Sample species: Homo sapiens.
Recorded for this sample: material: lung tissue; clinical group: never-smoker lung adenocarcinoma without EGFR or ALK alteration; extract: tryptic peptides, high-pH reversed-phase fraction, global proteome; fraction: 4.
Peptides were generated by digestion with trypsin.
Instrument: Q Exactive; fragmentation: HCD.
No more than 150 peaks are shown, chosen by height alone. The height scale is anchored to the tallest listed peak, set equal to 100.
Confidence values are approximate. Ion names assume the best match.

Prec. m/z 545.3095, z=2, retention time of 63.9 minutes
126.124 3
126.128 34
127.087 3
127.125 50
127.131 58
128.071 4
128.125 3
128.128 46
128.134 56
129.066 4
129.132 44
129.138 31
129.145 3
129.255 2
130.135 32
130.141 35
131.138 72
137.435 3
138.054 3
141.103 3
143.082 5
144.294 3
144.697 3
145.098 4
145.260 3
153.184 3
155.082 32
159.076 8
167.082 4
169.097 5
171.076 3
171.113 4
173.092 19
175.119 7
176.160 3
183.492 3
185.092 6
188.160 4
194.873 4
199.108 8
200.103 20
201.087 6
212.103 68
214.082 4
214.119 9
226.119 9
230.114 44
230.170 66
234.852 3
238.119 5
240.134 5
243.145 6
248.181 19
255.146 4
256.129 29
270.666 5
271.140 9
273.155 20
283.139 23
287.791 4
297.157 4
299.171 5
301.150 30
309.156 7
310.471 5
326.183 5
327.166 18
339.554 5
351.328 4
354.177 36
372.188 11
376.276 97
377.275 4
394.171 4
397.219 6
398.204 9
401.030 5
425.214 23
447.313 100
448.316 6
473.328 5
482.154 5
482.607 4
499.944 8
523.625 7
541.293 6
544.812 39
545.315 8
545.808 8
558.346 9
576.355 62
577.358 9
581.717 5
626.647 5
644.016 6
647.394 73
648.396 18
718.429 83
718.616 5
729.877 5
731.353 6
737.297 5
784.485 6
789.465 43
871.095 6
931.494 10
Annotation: 376.28 -> y1, 447.31 -> y2, 576.36 -> y3, 647.39 -> y4, 718.43 -> y5, 789.47 -> y6, 173.09 -> b2, 230.11 -> b3, 301.15 -> b4, 372.19 -> b5, 558.35 -> y3-H2O, 155.08 -> b2-H2O, 212.10 -> b3-H2O, 283.14 -> b4-H2O, 354.18 -> b5-H2O, 425.21 -> b6-H2O, 145.10 -> a2, 273.16 -> a4, 129.07 -> int. GA, 143.08 -> int. AA, 159.08 -> int. TG, 200.10 -> int. GAA, 201.09 -> int. AE, 214.12 -> int. AAA, 271.14 -> int. GAAA, 230.17 -> cleaved tag, 126.12 -> tag reporter, 126.13 -> tag reporter, 127.13 -> tag reporter, 127.13 -> tag reporter, 128.13 -> tag reporter, 128.13 -> tag reporter, 128.13 -> tag reporter, 129.13 -> tag reporter, 129.14 -> tag reporter, 129.15 -> tag reporter, 130.14 -> tag reporter, 130.14 -> tag reporter, 131.14 -> tag reporter, 448.32 -> y2 iso1, 577.36 -> y3 iso1, 648.40 -> y4 iso1
What it could be:
1. ATGAAAAEAK[+229.1629]: 99%
PTMs: a TMT 6/10/11-plex tag on K10
Chemical formula: C43[13C]4H81N12[15N]O16
Error: +1.4 ppm
Share of listed intensity explained: 78%
Bonds covered: 8 of 9
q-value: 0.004
Protein's organism: Homo sapiens